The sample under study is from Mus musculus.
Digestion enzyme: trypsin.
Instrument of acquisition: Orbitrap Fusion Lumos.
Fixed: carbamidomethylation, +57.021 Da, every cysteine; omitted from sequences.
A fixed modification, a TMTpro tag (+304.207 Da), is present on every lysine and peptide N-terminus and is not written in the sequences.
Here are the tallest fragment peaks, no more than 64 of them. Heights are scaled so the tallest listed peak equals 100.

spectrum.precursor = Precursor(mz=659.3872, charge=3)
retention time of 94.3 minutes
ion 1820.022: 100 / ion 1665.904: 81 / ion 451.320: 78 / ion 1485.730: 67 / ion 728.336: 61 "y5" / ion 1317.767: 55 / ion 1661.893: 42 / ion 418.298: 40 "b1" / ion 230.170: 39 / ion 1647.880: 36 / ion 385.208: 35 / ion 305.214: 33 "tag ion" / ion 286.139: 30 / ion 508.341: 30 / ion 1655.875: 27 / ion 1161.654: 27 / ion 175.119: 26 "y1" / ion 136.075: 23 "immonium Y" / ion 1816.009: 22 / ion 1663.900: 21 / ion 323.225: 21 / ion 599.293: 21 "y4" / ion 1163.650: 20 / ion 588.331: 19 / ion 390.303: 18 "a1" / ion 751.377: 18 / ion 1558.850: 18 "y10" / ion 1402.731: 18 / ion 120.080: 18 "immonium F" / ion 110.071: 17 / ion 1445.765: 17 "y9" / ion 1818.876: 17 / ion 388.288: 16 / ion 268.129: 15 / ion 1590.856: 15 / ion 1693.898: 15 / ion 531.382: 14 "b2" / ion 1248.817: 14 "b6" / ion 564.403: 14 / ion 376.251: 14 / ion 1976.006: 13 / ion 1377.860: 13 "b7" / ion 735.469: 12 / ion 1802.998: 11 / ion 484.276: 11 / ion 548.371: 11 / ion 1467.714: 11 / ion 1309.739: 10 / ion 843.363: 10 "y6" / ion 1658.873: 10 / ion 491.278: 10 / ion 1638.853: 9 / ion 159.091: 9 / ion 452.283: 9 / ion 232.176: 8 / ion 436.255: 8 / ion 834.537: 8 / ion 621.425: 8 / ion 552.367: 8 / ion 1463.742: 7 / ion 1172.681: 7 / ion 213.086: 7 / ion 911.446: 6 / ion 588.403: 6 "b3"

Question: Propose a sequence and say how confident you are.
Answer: IIGLKDEFYNR
Match confidence: confident

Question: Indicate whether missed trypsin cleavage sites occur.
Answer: Yes, 1: after K5.

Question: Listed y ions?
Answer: y1, y4, y5, y6, y9 and y10.

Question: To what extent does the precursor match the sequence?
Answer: A theoretical m/z of 659.3869 puts the error at +0.5 ppm.

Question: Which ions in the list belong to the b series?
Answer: b1, b2, b3, b6 and b7.